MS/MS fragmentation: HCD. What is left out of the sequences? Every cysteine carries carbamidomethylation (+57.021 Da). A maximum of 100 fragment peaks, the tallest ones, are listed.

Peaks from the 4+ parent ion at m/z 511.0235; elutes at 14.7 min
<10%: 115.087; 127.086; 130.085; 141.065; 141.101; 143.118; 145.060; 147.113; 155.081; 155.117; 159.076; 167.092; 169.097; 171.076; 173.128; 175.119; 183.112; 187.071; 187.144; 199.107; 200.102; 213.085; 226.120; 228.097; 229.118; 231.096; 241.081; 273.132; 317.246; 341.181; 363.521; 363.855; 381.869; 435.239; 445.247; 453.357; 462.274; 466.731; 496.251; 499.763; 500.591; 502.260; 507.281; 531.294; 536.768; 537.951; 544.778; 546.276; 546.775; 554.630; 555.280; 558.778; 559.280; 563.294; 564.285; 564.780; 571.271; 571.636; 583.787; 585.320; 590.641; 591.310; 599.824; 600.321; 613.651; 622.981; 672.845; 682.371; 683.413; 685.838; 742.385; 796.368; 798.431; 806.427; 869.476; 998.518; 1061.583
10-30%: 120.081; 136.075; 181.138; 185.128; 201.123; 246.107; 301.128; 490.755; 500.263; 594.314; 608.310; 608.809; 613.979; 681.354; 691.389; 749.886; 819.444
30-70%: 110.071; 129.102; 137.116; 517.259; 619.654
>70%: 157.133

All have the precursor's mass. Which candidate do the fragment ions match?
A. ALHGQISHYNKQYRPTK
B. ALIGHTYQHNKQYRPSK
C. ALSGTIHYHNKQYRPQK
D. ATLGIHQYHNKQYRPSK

C. For the b and y ions, the match counts are 3 for A, 5 for B, 16 for C and 2 for D.

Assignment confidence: firm
Peak annotations: 110.071 -> imm H | 129.102 -> y1-H2O | 130.085 -> y1-NH3 | 136.075 -> imm Y | 147.113 -> y1 | 157.133 -> a2 | 185.128 -> b2 | 228.097 -> int(SGT-H2O) | 246.107 -> int(SGT) | 490.755 -> b9++ | 500.263 -> y11+++ | 531.294 -> y8++ | 537.951 -> y12+++ | 571.636 -> y13+++ | 590.641 -> y14+++ | 591.310 -> y9-NH3++ | 599.824 -> y9++ | 619.654 -> y15+++ | 672.845 -> y10-NH3++ | 681.354 -> y10++ | 691.389 -> y5 | 749.886 -> y11++ | 806.427 -> y12++ | 819.444 -> y6 | 1061.583 -> y8